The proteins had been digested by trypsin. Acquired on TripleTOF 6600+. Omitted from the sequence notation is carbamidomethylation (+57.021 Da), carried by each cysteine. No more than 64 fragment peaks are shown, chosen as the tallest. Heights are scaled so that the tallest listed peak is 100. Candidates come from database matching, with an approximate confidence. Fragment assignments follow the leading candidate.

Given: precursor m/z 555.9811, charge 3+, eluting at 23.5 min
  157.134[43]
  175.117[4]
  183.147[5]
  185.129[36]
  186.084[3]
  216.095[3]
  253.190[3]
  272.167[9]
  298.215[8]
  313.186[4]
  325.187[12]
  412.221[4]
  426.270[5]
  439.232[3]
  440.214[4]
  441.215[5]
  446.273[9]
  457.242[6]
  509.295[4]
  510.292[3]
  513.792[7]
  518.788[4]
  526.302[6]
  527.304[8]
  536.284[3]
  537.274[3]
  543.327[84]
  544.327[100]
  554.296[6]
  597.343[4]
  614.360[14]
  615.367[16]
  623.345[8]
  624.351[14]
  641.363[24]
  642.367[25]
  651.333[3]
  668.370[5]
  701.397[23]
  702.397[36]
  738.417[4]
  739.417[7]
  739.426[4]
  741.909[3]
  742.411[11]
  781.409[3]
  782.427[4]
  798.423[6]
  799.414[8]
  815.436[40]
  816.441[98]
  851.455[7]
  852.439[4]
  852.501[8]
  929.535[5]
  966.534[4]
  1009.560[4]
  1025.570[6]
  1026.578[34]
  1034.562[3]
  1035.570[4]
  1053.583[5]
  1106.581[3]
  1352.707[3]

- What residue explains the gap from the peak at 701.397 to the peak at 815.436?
  The gap is 114.039, which matches asparagine (N), residue mass 114.043.

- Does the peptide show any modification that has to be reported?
  No modifications to list.

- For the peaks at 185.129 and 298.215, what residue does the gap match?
  gap=113.086; residue=leucine or isoleucine (L/I); residue mass=113.084

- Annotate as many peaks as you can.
  175.117 [y_1 +R]; 446.273 [y_4 +GTI]; 543.327 [y_5 +P]; 272.167 [y_5++]; 614.360 [y_6 +A]; 701.397 [y_7 +S]; 815.436 [y_8 +N]; 1025.570 [y_10 +PL]; 185.129 [b_2 +AI]; 298.215 [b_3 +L]; 426.270 [b_5 +GA]; 641.363 [b_7 +TN]; 738.417 [b_8 +P]; 526.302 [y_5-NH3]; 597.343 [y_6-NH3]; 798.423 [y_8-NH3]; 623.345 [b_7-H2O]; 1034.562 [b_11-H2O]; 1106.581 [b_12-NH3]; 157.134 [a_2]; 325.187 [int(NPL)]; 412.221 [int(PLNS)]; 439.232 [int(NPLN)]

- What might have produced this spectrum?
  AILGATNPLNSAPGTIR (prob. 99%)

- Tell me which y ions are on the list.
  y1, y4, y5, y6, y7, y8 and y10.